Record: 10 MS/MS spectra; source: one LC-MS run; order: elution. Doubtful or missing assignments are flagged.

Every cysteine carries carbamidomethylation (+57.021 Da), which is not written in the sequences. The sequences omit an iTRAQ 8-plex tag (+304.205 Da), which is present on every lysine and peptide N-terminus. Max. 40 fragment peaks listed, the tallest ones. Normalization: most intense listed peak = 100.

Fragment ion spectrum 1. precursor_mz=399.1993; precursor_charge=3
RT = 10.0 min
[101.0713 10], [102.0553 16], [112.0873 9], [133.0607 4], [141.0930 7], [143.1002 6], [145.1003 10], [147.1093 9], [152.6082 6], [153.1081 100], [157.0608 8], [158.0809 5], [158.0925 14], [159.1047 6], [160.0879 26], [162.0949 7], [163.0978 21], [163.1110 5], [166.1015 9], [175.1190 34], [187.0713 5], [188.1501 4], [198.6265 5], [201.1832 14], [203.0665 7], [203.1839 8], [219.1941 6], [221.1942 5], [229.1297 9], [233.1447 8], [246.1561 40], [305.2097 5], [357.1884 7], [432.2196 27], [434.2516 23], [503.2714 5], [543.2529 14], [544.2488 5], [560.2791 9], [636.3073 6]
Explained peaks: [(175.1190, "y1"), (246.1561, "y2"), (432.2196, "y4"), (560.2791, "y5"), (434.2516, "b1"), (158.0925, "y1-NH3"), (229.1297, "y2-NH3"), (357.1884, "y3-H2O"), (543.2529, "y5-NH3"), (503.2714, "b2-H2O"), (101.0713, "immonium Q"), (102.0553, "immonium E"), (112.0873, "immonium R-NH3"), (305.2097, "whole tag")]
Best hit: ESDQGEAR
ID confidence: 0.99

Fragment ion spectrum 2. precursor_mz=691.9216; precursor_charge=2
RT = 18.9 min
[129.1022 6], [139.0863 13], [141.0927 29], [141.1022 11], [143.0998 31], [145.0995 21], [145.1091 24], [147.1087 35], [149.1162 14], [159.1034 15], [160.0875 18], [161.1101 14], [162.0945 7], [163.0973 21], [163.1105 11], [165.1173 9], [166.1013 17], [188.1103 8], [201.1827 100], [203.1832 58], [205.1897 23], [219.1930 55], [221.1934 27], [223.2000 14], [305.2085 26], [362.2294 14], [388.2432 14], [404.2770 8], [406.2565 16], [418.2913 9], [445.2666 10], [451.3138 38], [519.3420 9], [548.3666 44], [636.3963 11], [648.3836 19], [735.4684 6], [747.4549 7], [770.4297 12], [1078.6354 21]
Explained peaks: [(451.3138, "y1"), (636.3963, "y3"), (735.4684, "y4"), (406.2565, "b1"), (519.3420, "b2"), (648.3836, "b3"), (747.4549, "b4"), (305.2085, "whole tag")]
Best hit: TLEVGQK
ID confidence: 0.90

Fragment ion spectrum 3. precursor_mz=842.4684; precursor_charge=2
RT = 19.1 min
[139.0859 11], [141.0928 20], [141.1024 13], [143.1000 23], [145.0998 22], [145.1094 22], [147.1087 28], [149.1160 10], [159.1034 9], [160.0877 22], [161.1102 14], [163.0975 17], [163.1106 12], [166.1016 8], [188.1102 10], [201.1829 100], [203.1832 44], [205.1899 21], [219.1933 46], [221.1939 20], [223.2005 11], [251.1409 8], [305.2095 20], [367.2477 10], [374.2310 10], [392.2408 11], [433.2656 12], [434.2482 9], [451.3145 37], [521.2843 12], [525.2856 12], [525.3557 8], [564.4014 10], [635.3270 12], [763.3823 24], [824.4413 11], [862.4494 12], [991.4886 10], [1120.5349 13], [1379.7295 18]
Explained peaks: [(451.3145, "y1"), (564.4014, "y2"), (392.2408, "b1"), (521.2843, "b2"), (635.3270, "b3"), (763.3823, "b4"), (862.4494, "b5"), (991.4886, "b6"), (1120.5349, "b7"), (305.2095, "whole tag")]
Best hit: SENQVEEIK
ID confidence: 0.99

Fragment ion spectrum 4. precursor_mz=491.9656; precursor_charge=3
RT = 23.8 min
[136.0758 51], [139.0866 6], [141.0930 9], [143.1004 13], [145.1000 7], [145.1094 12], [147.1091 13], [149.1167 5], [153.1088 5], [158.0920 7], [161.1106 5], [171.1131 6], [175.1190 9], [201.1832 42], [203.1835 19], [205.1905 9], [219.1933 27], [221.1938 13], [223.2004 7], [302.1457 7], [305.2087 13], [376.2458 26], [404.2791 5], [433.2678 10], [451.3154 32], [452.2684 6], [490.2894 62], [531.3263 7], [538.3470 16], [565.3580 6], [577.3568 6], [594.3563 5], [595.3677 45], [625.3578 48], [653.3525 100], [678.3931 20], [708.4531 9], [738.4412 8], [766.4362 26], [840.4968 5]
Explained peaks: [(451.3154, "y1"), (538.3470, "y2"), (595.3677, "y3"), (708.4531, "y4"), (376.2458, "b1"), (433.2678, "b2"), (490.2894, "b3"), (653.3525, "b4"), (766.4362, "b5"), (577.3568, "y3-H2O"), (625.3578, "a4"), (738.4412, "a5"), (171.1131, "internal LG"), (136.0758, "immonium Y"), (305.2087, "whole tag")]
Best hit: AGGYILGSK
ID confidence: 0.99

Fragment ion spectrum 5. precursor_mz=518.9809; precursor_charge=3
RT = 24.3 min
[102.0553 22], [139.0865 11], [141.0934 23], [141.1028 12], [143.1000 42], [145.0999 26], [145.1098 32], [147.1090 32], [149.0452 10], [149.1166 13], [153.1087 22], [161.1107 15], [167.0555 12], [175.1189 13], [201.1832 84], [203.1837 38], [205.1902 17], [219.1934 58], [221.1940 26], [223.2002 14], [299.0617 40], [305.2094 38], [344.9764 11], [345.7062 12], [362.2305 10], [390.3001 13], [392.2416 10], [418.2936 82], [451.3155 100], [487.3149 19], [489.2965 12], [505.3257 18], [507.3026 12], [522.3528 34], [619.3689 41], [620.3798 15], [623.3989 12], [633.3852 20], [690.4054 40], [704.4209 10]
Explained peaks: [(451.3155, "y1"), (522.3528, "y2"), (623.3989, "y3"), (418.2936, "b1"), (505.3257, "b2"), (619.3689, "b3"), (690.4054, "b4"), (487.3149, "b2-H2O"), (390.3001, "a1"), (102.0553, "immonium E"), (305.2094, "whole tag")]
Best hit: LSNAIETAK
ID confidence: 0.99

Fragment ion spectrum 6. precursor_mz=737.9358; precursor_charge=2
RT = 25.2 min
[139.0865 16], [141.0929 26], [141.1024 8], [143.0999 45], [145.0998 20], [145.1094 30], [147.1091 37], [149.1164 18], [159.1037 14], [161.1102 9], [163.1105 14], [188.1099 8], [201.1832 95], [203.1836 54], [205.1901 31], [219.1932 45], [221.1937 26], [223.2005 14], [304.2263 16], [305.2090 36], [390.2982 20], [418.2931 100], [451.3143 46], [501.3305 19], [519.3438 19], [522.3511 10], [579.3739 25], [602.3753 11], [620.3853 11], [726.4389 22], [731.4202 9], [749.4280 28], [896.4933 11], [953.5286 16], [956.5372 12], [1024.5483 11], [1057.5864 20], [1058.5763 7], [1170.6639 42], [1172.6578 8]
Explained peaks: [(451.3143, "y1"), (522.3511, "y2"), (579.3739, "y3"), (726.4389, "y4"), (956.5372, "y6"), (1057.5864, "y7"), (418.2931, "b1"), (519.3438, "b2"), (620.3853, "b3"), (749.4280, "b4"), (896.4933, "b5"), (953.5286, "b6"), (1024.5483, "b7"), (501.3305, "b2-H2O"), (602.3753, "b3-H2O"), (731.4202, "b4-H2O"), (390.2982, "a1"), (305.2090, "whole tag")]
Best hit: LTTEFGAK
ID confidence: 0.99

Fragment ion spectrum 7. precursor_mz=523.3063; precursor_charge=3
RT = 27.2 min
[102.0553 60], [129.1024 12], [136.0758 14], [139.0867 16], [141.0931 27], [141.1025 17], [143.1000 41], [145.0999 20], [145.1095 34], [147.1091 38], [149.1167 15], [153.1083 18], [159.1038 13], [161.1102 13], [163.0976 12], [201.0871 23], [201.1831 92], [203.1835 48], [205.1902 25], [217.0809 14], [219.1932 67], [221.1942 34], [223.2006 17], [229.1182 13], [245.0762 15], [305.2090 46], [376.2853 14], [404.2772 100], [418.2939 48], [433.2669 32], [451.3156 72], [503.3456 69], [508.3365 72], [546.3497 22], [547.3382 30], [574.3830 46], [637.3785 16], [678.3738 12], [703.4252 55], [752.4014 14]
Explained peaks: [(451.3156, "y1"), (508.3365, "y2"), (637.3785, "y3"), (752.4014, "y4"), (404.2772, "b1"), (503.3456, "b2"), (574.3830, "b3"), (703.4252, "b4"), (376.2853, "a1"), (102.0553, "immonium E"), (305.2090, "whole tag")]
Best hit: VVAELDEGK
ID confidence: 0.99

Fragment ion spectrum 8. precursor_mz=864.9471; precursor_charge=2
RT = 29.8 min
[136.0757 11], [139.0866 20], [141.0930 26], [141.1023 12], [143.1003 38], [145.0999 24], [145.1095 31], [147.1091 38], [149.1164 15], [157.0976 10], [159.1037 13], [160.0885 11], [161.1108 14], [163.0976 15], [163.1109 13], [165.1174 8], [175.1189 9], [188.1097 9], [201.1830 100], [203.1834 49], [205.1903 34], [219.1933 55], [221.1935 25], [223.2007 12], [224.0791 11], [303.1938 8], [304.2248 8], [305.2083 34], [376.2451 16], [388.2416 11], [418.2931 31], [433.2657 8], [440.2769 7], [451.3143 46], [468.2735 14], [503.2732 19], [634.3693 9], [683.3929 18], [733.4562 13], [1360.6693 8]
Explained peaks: [(451.3143, "y1"), (503.2732, "b2-CH4SO")]
Best hit: M[Oxidation]DGMTFFQK
ID confidence: 0.35
Not ruled out: MDGM[Oxidation]TFFQK (0.25); other (0.40)

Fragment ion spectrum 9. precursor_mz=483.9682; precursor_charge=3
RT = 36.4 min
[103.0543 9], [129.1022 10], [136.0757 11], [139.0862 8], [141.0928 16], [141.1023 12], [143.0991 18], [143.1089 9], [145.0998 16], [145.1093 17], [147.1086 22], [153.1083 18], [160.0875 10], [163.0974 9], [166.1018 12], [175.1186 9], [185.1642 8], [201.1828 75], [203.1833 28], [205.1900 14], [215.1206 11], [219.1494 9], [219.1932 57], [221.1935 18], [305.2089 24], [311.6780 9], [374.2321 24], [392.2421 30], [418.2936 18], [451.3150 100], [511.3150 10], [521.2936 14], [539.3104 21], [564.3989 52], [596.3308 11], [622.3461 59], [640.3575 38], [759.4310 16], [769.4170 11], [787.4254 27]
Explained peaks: [(451.3150, "y1"), (564.3989, "y2"), (392.2421, "b1"), (539.3104, "b2"), (640.3575, "b3"), (787.4254, "b4"), (622.3461, "b3-H2O"), (769.4170, "b4-H2O"), (511.3150, "a2"), (759.4310, "a4"), (305.2089, "whole tag")]
Best hit: SFTFVLK
ID confidence: 0.99

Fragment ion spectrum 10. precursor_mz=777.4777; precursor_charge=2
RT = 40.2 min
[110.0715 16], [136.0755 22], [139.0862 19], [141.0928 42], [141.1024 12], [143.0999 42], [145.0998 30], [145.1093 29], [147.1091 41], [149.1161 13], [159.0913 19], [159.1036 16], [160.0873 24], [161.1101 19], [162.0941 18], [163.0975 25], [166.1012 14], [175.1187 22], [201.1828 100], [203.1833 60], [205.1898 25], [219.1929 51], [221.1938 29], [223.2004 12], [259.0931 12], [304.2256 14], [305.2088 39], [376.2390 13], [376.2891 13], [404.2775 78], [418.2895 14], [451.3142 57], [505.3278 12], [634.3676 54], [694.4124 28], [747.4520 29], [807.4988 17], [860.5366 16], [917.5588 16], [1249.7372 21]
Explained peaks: [(451.3142, "y1"), (694.4124, "y3"), (807.4988, "y4"), (404.2775, "b1"), (505.3278, "b2"), (634.3676, "b3"), (747.4520, "b4"), (860.5366, "b5"), (917.5588, "b6"), (376.2891, "a1"), (159.0913, "immonium W"), (305.2088, "whole tag")]
Best hit: VTEILGWK
ID confidence: 0.99

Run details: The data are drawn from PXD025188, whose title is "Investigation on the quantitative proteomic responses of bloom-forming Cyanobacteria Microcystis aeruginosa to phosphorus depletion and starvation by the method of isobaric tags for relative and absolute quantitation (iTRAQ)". Sample organism: Microcystis aeruginosa. Sample details: strain: FACHB-905; material: cells; medium: BG-11 with varied phosphorus; time: 7 days; mixed conditions: phosphorus 5.4 mg/L (2 replicates), 0.054 mg/L (3 replicates), 0 mg/L (3 replicates); fraction: SCX fraction 7. Peptides were produced with trypsin as the protease. Spectra were acquired by HCD fragmentation; the instrument was Q Exactive HF.